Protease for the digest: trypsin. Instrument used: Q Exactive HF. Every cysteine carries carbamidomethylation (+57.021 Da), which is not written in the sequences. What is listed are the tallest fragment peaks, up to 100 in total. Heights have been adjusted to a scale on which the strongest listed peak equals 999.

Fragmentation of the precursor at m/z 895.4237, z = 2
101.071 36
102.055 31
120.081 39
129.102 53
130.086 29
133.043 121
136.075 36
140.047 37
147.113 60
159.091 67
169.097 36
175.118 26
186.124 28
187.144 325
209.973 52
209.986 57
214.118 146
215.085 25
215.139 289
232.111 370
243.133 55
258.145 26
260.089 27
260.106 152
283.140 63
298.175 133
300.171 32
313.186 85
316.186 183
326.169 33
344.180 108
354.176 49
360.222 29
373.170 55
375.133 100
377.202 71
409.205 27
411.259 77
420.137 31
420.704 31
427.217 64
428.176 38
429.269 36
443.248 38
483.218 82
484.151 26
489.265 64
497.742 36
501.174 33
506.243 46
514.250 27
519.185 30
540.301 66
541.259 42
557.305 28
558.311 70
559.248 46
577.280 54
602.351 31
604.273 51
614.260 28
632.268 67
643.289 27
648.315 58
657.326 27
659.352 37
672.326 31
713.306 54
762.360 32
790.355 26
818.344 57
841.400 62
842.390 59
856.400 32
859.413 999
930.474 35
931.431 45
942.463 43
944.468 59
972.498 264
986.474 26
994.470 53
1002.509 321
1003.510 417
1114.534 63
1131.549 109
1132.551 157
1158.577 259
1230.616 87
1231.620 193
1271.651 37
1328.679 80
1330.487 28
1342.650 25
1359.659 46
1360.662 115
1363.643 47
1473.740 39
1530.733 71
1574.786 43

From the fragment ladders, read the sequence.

The precursor at m/z 895.4237, charge 2+, has a neutral mass of 1788.833 Da.

y series, reading in from the C-terminus, initial value water plus a proton (19.018):
y1 147.113: +128.095 = K
y3 377.202: +230.089 = a gap that fits E + T, or M + V (order open)
y4 506.243: +129.041 = E
y5 577.280: +71.037 = A
y6 648.315: +71.035 = A
y7 762.360: +114.045 = N
y8 859.413: +97.053 = P
y9 972.498: +113.085 = L/I
y10 1158.577: +186.079 = W
y11 1271.651: +113.074 = L/I
y12 1328.679: +57.028 = G
y14 1530.733: +202.054 = a gap that fits D + S (order open)
Interval from the last y ion to the full peptide (MH+): 259.11 = a gap that fits C(+57.02) + V, or M + Q (order open)

b ladder, read from the N-terminal end, beginning with a proton (1.007):
b2 260.106: +259.099 = a gap that fits C(+57.02) + V, or M + Q (order open)
b3 375.133: +115.027 = D
b5 519.185: +144.052 = a gap that fits G + S (order open)
b6 632.268: +113.083 = L/I
b7 818.344: +186.076 = W
b8 931.431: +113.087 = L/I

Between the cleavages of b 375.133 and y 1328.679, by the precursor mass: 87.04 = S

These steps get as far as (259.099 Da)DSGLWLPNAAE(230.089 Da)K, leaving the gaps open. I and L are not distinguished.

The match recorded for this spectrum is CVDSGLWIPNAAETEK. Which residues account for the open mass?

The gap of 259.099 is C(cam)V, calculated 259.099.
The gap of 230.089 is TE, calculated 230.090.
Calculated mass 1788.835 Da; observed 1788.833 Da.

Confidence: near certain, 99%
Fragment ions: 859.41 is y8, 232.11 is a2, 972.50 is y9, 1158.58 is y10, 260.11 is b2, 133.04 is a1, 375.13 is b3, 483.22 is internal PNAAE, 1328.68 is y12, 377.20 is y3, 1530.73 is y14, 632.27 is b6, 159.09 is imm(W), 283.14 is internal PNA, 841.40 is y8-H2O, 147.11 is y1, 842.39 is y8-NH3, 648.32 is y6, 818.34 is b7, 373.17 is internal DSGL, 577.28 is y5, 129.10 is y1-H2O, 604.27 is a6, 354.18 is internal PNAA, 506.24 is y4, 931.43 is b8, 1271.65 is y11, 501.17 is b5-H2O, 762.36 is y7, 102.06 is imm(E), 519.19 is b5, 130.09 is y1-NH3, 614.26 is b6-H2O, 260.09 is internal DSG, 258.15 is y2-H2O, 790.36 is a7
Looks chimeric with: TITLEVEPSDTIENVK (2+), giving 215.14 is b2, 316.19 is b3, 360.22 is y3, 429.27 is b4, 489.27 is y4, 558.31 is b5, 602.35 is y5, 1002.51 is y9, 1131.55 is y10, 1230.62 is y11, 1359.66 is y12